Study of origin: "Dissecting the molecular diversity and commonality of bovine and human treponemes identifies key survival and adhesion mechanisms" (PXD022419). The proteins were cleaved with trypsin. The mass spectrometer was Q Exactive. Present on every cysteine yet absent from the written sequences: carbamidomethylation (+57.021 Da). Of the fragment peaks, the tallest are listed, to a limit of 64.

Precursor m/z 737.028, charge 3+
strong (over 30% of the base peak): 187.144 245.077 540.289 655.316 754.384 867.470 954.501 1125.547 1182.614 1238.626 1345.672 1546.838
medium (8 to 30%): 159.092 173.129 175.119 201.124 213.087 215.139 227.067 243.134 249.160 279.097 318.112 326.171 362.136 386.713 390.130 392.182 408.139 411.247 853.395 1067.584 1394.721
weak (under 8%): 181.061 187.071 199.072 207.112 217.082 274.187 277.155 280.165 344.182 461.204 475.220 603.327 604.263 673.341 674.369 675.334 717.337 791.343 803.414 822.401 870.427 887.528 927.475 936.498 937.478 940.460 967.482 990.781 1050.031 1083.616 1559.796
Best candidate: EDYLETIYDLSLVDEHVR, 0.99
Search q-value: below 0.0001
Residues whose order the peaks leave open: E1-D2, L4-E5, T6-I7
Peak identities: 954.501 = y8, 1345.672 = y11, 1182.614 = y10, 754.384 = y6, 867.470 = y7, 655.316 = y5, 540.289 = y4, 187.144 = TI-CO internal, 245.077 = b2, 1067.584 = y9, 215.139 = TI internal, 326.171 = LET-H2O internal, 173.129 = LS-CO internal, 249.160 = YL-CO internal, 408.139 = b3, 392.182 = DYL internal, 201.124 = LS internal, 175.119 = y1, 279.097 = DY internal, 243.134 = LE internal, 227.067 = b2-H2O, 411.247 = y3, 390.130 = b3-H2O, 344.182 = LET internal, 936.498 = y8-H2O, 217.082 = a2, 274.187 = y2, 277.155 = YL internal, 1559.796 = y13, 937.478 = y8-NH3, 673.341 = y11++